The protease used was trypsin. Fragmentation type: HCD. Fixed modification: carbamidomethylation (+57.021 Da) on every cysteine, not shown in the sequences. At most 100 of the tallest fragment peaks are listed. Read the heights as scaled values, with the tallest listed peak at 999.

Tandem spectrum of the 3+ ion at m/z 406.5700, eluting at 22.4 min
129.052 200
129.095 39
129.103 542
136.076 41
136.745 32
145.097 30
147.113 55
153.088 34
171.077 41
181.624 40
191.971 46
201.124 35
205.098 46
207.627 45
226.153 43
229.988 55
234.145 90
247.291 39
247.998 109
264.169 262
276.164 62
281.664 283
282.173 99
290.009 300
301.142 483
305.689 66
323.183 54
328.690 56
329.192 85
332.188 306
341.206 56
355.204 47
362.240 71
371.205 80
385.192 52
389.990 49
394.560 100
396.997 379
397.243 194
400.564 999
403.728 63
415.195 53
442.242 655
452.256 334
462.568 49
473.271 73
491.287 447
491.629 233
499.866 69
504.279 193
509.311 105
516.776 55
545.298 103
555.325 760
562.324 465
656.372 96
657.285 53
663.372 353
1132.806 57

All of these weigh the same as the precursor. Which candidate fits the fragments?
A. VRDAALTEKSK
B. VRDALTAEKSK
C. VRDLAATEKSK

Answer: B
Number of matched b and y ions: 7 for A, 14 for B and 9 for C.

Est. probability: 0.90
Fragment annotation: y1 147.113; y2 234.145; y3 362.240; y3++ 181.624; y4 491.287; y5 562.324; y5++ 281.664; y6 663.372; y6++ 332.188; b3 371.205; b4 442.242; b5 555.325; b6 656.372; b6++ 328.690; y1-H2O 129.103; y4-H2O 473.271; y5-NH3 545.298; y6-H2O++ 323.183; b7-H2O++ 355.204; parent-H2O+++ 400.564